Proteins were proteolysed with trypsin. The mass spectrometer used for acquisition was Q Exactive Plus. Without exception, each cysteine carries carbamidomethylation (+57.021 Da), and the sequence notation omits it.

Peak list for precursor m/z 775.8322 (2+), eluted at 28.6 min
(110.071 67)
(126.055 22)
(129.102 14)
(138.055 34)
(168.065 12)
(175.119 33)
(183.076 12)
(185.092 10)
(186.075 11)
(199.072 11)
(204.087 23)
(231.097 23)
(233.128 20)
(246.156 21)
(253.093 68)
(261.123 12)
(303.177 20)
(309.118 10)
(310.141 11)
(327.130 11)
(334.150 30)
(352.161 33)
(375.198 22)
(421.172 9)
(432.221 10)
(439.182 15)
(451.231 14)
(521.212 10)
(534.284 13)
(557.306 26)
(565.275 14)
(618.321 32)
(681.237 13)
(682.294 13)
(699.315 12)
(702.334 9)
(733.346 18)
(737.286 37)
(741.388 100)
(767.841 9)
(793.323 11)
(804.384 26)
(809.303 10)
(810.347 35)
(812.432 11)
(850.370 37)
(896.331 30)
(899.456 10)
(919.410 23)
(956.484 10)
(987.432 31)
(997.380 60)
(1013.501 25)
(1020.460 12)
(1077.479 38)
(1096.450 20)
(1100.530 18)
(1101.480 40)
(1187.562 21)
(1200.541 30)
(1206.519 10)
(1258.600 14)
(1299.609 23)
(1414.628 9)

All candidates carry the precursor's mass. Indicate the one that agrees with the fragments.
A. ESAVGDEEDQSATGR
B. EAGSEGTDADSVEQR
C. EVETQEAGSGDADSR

Option B. For the b and y ions, the match counts are 1 for A, 10 for B and 1 for C.

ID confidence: confident, 99%
Fragment ions: y1 at 175.119, b2-H2O at 183.076, y2 at 303.177, b4-H2O at 327.130, y3 at 432.221, y5 at 618.321, y6 at 733.346, y7 at 804.384, y8 at 919.410, y9 at 1020.460, y10 at 1077.479, y11 at 1206.519